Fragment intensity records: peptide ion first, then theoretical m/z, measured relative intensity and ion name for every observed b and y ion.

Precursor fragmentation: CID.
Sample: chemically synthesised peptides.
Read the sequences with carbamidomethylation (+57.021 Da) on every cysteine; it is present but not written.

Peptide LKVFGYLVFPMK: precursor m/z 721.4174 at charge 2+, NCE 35
242.186  19 [b2+]
278.153  2 [y2+]
341.255  18 [b3+]
354.708  1 [b6++]
375.206  30 [y3+]
411.250  1 [b7++]
449.249  1 [y7++]
488.323  12 [b4+]
522.274  47 [y4+]
534.318  1 [b9++]
545.345  6 [b5+]
621.343  12 [y5+]
648.365  2 [b11++]
664.875  30 [y11++]
708.408  13 [b6+]
734.427  16 [y6+]
821.492  12 [b7+]
897.490  15 [y7+]
920.560  43 [b8+]
954.512  46 [y8+]
1067.629  42 [b9+]
1101.580  81 [y9+]
1164.682  1 [b10+]
1200.649  100 [y10+]
1295.722  8 [b11+]
1328.744  1 [y11+]

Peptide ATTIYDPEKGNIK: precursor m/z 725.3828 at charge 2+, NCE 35
260.197  1 [y2+]
274.140  2 [b3+]
374.240  2 [y3+]
387.224  7 [b4+]
393.229  4 [y7++]
431.261  9 [y4+]
450.743  2 [y8++]
510.256  1 [b9++]
532.275  15 [y9++]
550.287  2 [b5+]
559.356  18 [y5+]
588.817  18 [y10++]
595.788  2 [b11++]
639.340  44 [y11++]
652.330  3 [b12++]
665.314  14 [b6+]
688.399  3 [y6+]
689.864  11 [y12++]
762.367  1 [b7+]
785.452  100 [y7+]
891.409  7 [b8+]
900.479  42 [y8+]
1019.504  2 [b9+]
1063.542  67 [y9+]
1076.526  2 [b10+]
1176.626  9 [y10+]
1190.569  9 [b11+]
1277.674  4 [y11+]
1303.653  11 [b12+]

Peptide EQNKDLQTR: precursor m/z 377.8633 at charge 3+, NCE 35
175.119  8 [y1+]
202.616  4 [y3++]
258.108  3 [b2+]
259.158  4 [y4++]
276.167  19 [y2+]
308.140  4 [b5++]
316.672  5 [y5++]
372.151  100 [b3+]
404.225  30 [y3+]
428.712  8 [b7++]
437.741  11 [y7++]
479.235  32 [b8++]
500.246  2 [b4+]
517.309  8 [y4+]
615.273  1 [b5+]
632.336  1 [y5+]
728.357  1 [b6+]
760.431  1 [y6+]

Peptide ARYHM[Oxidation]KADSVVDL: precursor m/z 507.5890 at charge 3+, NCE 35
196.108  1 [b3++]
228.146  1 [b2+]
247.129  19 [y2+]
264.638  1 [b4++]
338.155  1 [b5++]
346.197  2 [y3+]
391.209  1 [b3+]
402.203  1 [b6++]
437.721  1 [b7++]
445.266  1 [y4+]
495.235  3 [b8++]
497.250  1 [y9++]
528.268  1 [b4+]
532.298  1 [y5+]
538.751  1 [b9++]
565.779  1 [y10++]
588.285  15 [b10++]
637.819  75 [b11++]
647.311  1 [y11++]
675.303  1 [b5+]
695.333  100 [b12++]
718.362  1 [y7+]
725.361  1 [y12++]
803.398  1 [b6+]
846.457  1 [y8+]
874.435  1 [b7+]
989.462  1 [b8+]
993.492  1 [y9+]

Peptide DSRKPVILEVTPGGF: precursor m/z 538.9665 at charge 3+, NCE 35
166.086  12 [y1+]
180.087  1 [b3++]
203.066  1 [b2+]
223.108  9 [y2+]
244.135  1 [b4++]
280.129  1 [y3+]
342.195  1 [b6++]
359.167  1 [b3+]
377.182  57 [y4+]
398.737  1 [b7++]
455.279  1 [b8++]
478.230  9 [y5+]
487.262  1 [b4+]
569.335  13 [b10++]
577.298  1 [y6+]
584.315  2 [b5+]
619.859  100 [b11++]
628.866  1 [y12++]
668.385  3 [b12++]
683.383  1 [b6+]
696.896  24 [b13++]
706.341  1 [y7+]
725.407  98 [b14++]
750.433  1 [y14++]
796.468  1 [b7+]
819.425  1 [y8+]
909.552  1 [b8+]
932.509  1 [y9+]
1038.594  1 [b9+]
1128.630  1 [y11+]
1137.663  1 [b10+]
1392.785  1 [b13+]

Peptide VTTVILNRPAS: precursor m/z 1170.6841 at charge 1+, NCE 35
401.239  3 [b4+]
430.241  2 [y4+]
514.324  8 [b5+]
544.284  3 [y5+]
627.408  4 [b6+]
657.368  4 [y6+]
741.451  4 [b7+]
770.452  6 [y7+]
869.520  32 [y8+]
897.552  100 [b8+]
970.568  7 [y9+]
994.604  3 [b9+]
1065.641  49 [b10+]
1071.616  2 [y10+]

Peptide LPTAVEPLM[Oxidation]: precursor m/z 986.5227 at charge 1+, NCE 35
279.137  3 [y2+]
312.192  2 [b3+]
376.190  46 [y3+]
383.229  4 [b4+]
482.297  10 [b5+]
505.233  16 [y4+]
604.301  4 [y5+]
611.340  100 [b6+]
675.338  4 [y6+]
708.393  7 [b7+]
776.386  4 [y7+]
821.477  37 [b8+]
873.439  5 [y8+]

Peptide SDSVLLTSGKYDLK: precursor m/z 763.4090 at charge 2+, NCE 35
260.197  25 [y2+]
290.098  4 [b3+]
375.224  3 [y3+]
389.167  7 [b4+]
456.245  2 [y8++]
502.251  13 [b5+]
512.787  2 [y9++]
538.287  10 [y4+]
569.329  17 [y10++]
576.301  1 [b11++]
615.335  6 [b6+]
618.864  7 [y11++]
633.814  2 [b12++]
662.380  49 [y12++]
666.382  4 [y5+]
690.356  2 [b13++]
716.383  5 [b7+]
719.893  3 [y13++]
723.404  26 [y6+]
803.415  3 [b8+]
810.436  38 [y7+]
860.436  1 [b9+]
911.483  89 [y8+]
988.531  3 [b10+]
1024.567  64 [y9+]
1137.651  33 [y10+]
1151.594  6 [b11+]
1236.720  2 [y11+]
1266.621  100 [b12+]
1323.752  1 [y12+]
1379.705  15 [b13+]
1438.779  1 [y13+]

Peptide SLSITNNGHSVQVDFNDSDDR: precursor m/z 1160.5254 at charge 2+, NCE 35
401.239  1 [b4+]
405.173  2 [y3+]
492.205  25 [y4+]
502.287  1 [b5+]
555.781  1 [b11++]
607.232  7 [y5+]
616.330  2 [b6+]
619.810  1 [b12++]
655.286  1 [y11++]
669.344  2 [b13++]
721.275  11 [y6+]
730.373  1 [b7+]
787.394  4 [b8+]
795.843  3 [y14++]
800.392  1 [b15++]
857.413  2 [b16++]
868.343  100 [y7+]
909.885  3 [y16++]
924.453  17 [b9+]
958.443  3 [b18++]
960.409  24 [y17++]
983.370  70 [y8+]
1011.485  14 [b10+]
1016.951  6 [y18++]
1060.467  34 [y19++]
1073.470  1 [b20++]
1082.438  38 [y9+]
1110.554  24 [b11+]
1210.497  48 [y10+]
1238.612  18 [b12+]
1309.566  31 [y11+]
1337.681  26 [b13+]
1396.598  55 [y12+]
1452.708  40 [b14+]
1533.656  16 [y13+]
1590.678  40 [y14+]
1599.776  6 [b15+]
1704.721  6 [y15+]
1713.819  3 [b16+]
1818.764  5 [y16+]
1828.846  15 [b17+]
1915.878  1 [b18+]
1919.811  6 [y17+]

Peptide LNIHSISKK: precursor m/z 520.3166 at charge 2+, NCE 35
147.113  1 [y1+]
228.134  59 [b2+]
275.208  4 [y2+]
341.218  11 [b3+]
350.211  6 [y6++]
362.240  13 [y3+]
406.753  36 [y7++]
447.264  13 [b8++]
463.775  46 [y8++]
475.324  11 [y4+]
478.277  33 [b4+]
562.356  54 [y5+]
565.309  12 [b5+]
678.393  19 [b6+]
699.415  100 [y6+]
765.425  21 [b7+]
812.499  47 [y7+]
893.520  53 [b8+]
926.542  3 [y8+]